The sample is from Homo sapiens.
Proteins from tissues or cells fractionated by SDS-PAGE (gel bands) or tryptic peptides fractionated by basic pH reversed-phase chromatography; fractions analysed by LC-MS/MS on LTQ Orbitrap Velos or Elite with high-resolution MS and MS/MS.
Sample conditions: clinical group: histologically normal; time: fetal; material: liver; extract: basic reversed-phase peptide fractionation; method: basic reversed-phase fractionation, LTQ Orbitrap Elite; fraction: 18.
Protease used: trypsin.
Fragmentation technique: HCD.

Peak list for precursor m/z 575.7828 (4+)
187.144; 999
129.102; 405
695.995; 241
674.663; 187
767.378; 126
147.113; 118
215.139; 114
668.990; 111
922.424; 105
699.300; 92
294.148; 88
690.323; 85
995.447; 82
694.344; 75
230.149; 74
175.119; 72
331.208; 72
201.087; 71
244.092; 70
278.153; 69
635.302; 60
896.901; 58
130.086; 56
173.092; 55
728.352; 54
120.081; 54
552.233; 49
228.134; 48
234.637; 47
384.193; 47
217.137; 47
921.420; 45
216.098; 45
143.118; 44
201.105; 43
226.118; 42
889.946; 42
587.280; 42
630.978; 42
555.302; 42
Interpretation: TLNEEKRKEEESKFEEM[Oxidation]K
Assignment confidence: 90%
Molecular formula: C96H158N26O37S; Calculated monoisotopic mass: 2299.1002 Da; Cleavages seen: 5 of 17; Protein: Nucleobindin-2 (NUCB2, P80303); Residues: 194-211; Taxon: Homo sapiens; Residues whose order the peaks leave open: T1-L2, N3-K13
Marked peaks:
  147.11 y1+ +K
  294.15 y2+ +M[Oxidation]
  552.23 y4+ +EE
  699.30 y5+ +F
  696.00 y16+++
  215.14 b2+ +TL
  129.10 y1-H2O+
  130.09 y1-NH3+
  230.15 y2-CH4SO+
  635.30 y5-CH4SO+
  728.35 b12-H2O++
  187.14 a2+
  767.38 precursor+++
  216.10 int. NE-CO
  228.13 int. LN
  244.09 int. NE
  120.08 Imm-F